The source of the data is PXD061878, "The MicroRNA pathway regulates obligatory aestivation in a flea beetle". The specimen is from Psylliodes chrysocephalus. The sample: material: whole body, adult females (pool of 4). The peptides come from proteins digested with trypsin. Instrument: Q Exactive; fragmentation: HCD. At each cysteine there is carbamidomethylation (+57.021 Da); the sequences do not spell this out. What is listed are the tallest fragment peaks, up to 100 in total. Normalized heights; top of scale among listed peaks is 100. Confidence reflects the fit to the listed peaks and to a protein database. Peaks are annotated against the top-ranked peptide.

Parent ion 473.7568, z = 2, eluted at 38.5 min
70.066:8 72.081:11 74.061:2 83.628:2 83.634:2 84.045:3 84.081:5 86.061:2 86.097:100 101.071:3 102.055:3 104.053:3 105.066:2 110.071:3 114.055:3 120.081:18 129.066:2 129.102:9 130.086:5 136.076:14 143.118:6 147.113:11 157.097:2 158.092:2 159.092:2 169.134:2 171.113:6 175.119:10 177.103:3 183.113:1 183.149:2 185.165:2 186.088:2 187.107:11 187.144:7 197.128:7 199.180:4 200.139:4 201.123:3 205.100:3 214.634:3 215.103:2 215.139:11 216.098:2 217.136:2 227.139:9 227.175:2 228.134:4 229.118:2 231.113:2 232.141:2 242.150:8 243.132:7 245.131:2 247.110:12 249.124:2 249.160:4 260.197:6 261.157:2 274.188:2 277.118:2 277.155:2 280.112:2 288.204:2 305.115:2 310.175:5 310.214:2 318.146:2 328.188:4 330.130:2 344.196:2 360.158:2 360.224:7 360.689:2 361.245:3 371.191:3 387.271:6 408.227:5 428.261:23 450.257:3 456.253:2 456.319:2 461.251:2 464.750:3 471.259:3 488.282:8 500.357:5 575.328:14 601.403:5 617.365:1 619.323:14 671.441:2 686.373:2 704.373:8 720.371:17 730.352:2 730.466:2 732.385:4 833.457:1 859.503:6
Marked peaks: 147.113 [y1 +K], 360.224 [y4 +GGV], 488.282 [y5 +Q], 619.323 [y6 +M], 720.371 [y7 +T], 360.689 [y7++], 833.457 [y8 +L], 114.055 [b1 +[Acetyl]-A], 227.139 [b2 +L], 328.188 [b3 +T], 129.102 [y1-H2O], 130.086 [y1-NH3], 471.259 [y5-NH3], 408.227 [y8-H2O++], 310.175 [b3-H2O], 86.061 [a1], 464.750 [prec-H2O++], 72.081 [Imm-V], 74.061 [Imm-T], 84.045 [Imm-Q-NH3], 84.081 [Imm-K-NH3], 86.097 [Imm-L/I], 101.071 [Imm-Q], 104.053 [Imm-M]
Suggested sequence: [Acetyl]-ALTMQGGVK (99%)
Mods: acetylation on the N-terminus
Elemental formula: C40H71N11O13S
Monoisotopic mass: 945.4954 Da
Error: +3.9 ppm
Share of listed intensity explained: 42%
Bonds covered: 6 of 8
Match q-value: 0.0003
Measured neutral mass: 945.499 Da